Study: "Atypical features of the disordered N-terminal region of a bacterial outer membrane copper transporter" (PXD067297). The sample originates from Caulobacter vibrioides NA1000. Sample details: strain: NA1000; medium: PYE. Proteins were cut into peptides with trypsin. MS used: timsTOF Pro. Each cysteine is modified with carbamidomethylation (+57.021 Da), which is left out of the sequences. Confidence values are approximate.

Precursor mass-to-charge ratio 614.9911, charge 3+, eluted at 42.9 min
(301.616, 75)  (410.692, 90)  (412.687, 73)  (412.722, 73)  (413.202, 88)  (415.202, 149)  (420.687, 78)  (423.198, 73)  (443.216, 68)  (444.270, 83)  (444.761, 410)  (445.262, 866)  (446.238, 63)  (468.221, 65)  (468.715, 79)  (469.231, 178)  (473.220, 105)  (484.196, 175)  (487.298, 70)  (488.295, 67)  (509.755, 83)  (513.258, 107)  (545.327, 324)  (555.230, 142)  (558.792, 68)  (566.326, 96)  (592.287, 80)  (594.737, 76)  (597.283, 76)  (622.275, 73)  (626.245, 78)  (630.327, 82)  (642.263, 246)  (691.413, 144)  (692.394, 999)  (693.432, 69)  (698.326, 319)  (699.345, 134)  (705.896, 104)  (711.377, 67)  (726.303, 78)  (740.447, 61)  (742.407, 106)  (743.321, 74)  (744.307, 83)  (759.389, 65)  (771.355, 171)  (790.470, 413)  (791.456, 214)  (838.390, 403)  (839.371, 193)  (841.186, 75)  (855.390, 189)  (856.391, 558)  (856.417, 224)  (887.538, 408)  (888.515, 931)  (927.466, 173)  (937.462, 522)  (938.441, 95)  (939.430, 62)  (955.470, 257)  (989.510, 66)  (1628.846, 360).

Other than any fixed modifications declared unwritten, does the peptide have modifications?
Yes, as follows: deamidation on Q14.

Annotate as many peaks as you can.
545.327 y(5)+
692.394 y(6)+ +F
791.456 y(7)+ +V
888.515 y(8)+ +P
444.761 y(8)++
705.896 y(13)++
1628.846 y(15)+ +SM
698.326 b(6)+
856.391 b(8)+ +AS
955.470 b(9)+ +V
415.202 b(4)-H2O+
838.390 b(8)-H2O+
839.371 b(8)-NH3+
937.462 b(9)-H2O+
938.441 b(9)-NH3+
469.231 b(9)-H2O++
927.466 a(9)+
484.196 SMHQ internal

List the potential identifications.
TLSMHQASVPVFVQ[+0.9840]GLK (fairly confident)

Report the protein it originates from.
DUF1993 domain-containing protein (CCNA_03769, A0A0H3CD32), residues 2 to 18.

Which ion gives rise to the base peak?
m/z 692.394 represents y(6)+, namely the last 6 residues (FVQGLK), charge 1+.